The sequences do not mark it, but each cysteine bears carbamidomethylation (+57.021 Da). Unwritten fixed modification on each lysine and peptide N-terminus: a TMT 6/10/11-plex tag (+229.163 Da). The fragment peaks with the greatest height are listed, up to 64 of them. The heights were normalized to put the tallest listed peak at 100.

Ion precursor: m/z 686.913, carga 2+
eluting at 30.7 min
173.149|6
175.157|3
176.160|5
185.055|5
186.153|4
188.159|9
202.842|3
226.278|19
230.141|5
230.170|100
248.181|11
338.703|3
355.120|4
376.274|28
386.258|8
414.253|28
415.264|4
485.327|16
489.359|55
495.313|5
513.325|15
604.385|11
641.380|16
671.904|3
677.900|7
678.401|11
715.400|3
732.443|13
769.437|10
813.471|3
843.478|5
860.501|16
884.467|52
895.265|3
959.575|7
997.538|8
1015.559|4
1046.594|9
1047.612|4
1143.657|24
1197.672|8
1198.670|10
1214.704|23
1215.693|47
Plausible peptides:
#1 PSVQQDIK	almost certain
Molecular formula: C55[13C]8H107N13[15N]2O18; Calculated mass: 1371.8128 Da; Share of listed intensity explained: 67%; Source protein: Endoplasmic reticulum chaperone BiP (HSPA5, P11021); Organism: Homo sapiens; Measured neutral mass: 1371.811 Da; Cleavage: one end was not made by the enzyme; Order not fixed by the main ion series: none
Ions assigned:
230.170  intact tag
376.274  y1
386.258  a2
414.253  b2
485.327  a3
489.359  y2
495.313  b3-H2O
513.325  b3
604.385  y3
641.380  b4
677.900  precursor-H2O 2+
678.401  precursor-NH3 2+
732.443  y4
769.437  b5
843.478  y5-NH3
860.501  y5
884.467  b6
959.575  y6
997.538  b7
1046.594  y7

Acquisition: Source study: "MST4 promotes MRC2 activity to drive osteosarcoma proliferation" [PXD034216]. The sample was obtained from Homo sapiens. Experimental condition: strain: SaOS-2; material: osteosarcoma cells; tmt mix: MST4 overexpression and empty vector control, three replicates each. Protein cleavage by trypsin. The instrument in this experiment was Orbitrap Fusion; ions were fragmented by HCD.